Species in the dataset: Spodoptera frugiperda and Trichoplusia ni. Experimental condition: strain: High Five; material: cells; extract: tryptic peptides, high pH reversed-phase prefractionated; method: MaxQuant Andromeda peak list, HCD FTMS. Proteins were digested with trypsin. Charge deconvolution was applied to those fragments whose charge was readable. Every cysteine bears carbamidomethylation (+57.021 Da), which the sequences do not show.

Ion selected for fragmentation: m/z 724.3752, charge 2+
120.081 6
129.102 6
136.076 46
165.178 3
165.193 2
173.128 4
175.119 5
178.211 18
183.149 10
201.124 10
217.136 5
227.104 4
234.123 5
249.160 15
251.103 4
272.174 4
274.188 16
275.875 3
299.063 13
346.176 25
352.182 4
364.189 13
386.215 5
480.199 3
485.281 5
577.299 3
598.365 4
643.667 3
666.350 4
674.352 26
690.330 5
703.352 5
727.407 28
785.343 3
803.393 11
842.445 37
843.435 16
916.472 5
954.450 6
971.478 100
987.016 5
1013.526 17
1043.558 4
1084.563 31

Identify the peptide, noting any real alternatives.
LSYIEN[Deamidated]EIVNPR [confident]

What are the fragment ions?
136.08 = imm Y | 173.13 = a2 | 175.12 = y1 | 201.12 = b2 | 251.10 = int SY | 272.17 = y2 | 346.18 = b3-18 | 364.19 = b3 | 386.22 = y3 | 485.28 = y4 | 598.37 = y5 | 727.41 = y6 | 842.45 = y7 | 954.45 = y8-17 | 971.48 = y8 | 1084.56 = y9